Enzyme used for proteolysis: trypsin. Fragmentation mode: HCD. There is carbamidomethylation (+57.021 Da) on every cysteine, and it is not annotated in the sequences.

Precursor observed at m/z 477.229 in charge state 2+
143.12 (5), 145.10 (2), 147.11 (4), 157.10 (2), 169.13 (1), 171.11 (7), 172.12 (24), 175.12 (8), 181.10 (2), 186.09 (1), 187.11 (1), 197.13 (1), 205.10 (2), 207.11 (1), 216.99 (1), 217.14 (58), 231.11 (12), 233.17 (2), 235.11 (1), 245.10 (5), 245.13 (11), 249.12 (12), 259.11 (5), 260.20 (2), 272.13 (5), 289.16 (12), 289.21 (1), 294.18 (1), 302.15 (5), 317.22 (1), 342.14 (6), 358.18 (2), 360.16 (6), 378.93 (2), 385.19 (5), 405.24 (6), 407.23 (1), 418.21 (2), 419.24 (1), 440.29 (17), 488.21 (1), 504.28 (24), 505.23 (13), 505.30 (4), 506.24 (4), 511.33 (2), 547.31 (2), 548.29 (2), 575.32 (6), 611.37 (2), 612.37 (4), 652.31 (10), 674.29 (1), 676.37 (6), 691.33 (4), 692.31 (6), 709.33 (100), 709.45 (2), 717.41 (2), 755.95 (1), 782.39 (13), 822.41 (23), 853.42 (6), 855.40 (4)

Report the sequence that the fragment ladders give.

The precursor m/z of 477.229 at charge 2+ translates to a neutral mass of 952.443 Da.

y series, C-terminal residue first, counted from water plus a proton (19.018):
y1 175.12: +156.10 = R
y2 289.16: +114.04 = N
y3 418.21: +129.05 = E
y5 652.31: +234.10 = a gap that could be A + Y, or F + S, or H + P
y6 709.33: +57.02 = G
y7 822.41: +113.08 = L/I
End of the y ladder to MH+: 131.04 = M

From the N-terminus, the b series, with one proton (1.007) as its origin:
b2 245.13: +244.12 = a gap that could be F + P, or L/I + M
b3 302.15: +57.02 = G

That gives MLG[gap 234.10]ENR; these steps do not settle the rest. Leu and Ile weigh the same, so both are written L.

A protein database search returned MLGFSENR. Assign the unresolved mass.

234.10: FS, 234.100 by calculation
Calculated mass 952.444 Da; observed 952.443 Da.

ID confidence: very high, 99%
Ion assignments: internal LG-CO 143.12, internal LG 171.11, y_1 175.12, internal GF 205.10, internal FS-CO 207.11, a_2 217.14, internal FS 235.11, b_2 245.13, y_2-NH3 272.13, y_2 289.16, b_3 302.15, y_3 418.21, y_4-NH3 488.21, y_5 652.31, y_6 709.33, y_7 822.41